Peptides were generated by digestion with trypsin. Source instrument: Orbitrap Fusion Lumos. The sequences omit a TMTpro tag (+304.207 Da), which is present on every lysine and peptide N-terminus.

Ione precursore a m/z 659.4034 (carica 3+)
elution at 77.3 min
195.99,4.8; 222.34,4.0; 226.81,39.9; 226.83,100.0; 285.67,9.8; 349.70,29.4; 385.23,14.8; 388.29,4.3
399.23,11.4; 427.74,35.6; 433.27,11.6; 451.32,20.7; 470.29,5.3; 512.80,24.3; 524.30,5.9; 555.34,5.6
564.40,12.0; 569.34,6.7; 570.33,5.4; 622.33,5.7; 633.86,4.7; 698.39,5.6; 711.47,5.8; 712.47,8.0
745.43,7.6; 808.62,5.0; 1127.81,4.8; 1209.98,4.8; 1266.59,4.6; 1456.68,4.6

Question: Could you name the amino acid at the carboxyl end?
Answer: K, that is, lysine.

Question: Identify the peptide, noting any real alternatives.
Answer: {"GAHAGVGLGIQFLK": 0.99}

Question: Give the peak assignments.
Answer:
* 285.67 = b3^2
* 349.70 = b5^2
* 399.23 = b6^2
* 427.74 = b7^2
* 433.27 = b2
* 451.32 = y1
* 512.80 = b9^2
* 564.40 = y2
* 569.34 = b10^2
* 570.33 = b3
* 698.39 = b5
* 711.47 = y3

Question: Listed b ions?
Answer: b2, b3, b5, b6, b7, b9 and b10.